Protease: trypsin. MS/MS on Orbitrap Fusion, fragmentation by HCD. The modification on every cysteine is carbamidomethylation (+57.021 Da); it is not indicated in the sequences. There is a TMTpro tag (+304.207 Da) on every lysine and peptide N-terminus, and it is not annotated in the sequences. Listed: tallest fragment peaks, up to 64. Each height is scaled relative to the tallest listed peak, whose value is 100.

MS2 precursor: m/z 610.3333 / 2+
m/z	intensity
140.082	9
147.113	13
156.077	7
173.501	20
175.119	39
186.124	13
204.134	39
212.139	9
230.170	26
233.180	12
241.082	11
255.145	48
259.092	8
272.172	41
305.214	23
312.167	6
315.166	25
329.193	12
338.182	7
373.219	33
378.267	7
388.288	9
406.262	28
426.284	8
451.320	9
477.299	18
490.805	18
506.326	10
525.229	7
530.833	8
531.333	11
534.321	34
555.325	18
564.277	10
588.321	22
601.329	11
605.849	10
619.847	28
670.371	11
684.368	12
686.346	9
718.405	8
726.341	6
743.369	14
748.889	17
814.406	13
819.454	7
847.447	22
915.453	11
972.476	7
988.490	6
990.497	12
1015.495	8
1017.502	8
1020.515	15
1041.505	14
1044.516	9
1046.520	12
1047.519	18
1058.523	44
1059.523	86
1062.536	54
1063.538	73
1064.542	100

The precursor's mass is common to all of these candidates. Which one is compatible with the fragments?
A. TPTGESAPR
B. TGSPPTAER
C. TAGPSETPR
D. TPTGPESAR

Option C.

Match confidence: firm
Explained peaks:
* 255.145 = y2-NH3
* 272.172 = y2
* 175.119 = y1
* 534.321 = b3
* 373.219 = y3
* 406.262 = b1
* 305.214 = cleaved tag
* 847.447 = b6
* 477.299 = b2
* 743.369 = y7
* 814.406 = y8
* 601.329 = parent-H2O++
* 506.326 = a3
* 686.346 = y6
* 718.405 = b5
* 819.454 = a6
* 378.267 = a1
* 726.341 = y7-NH3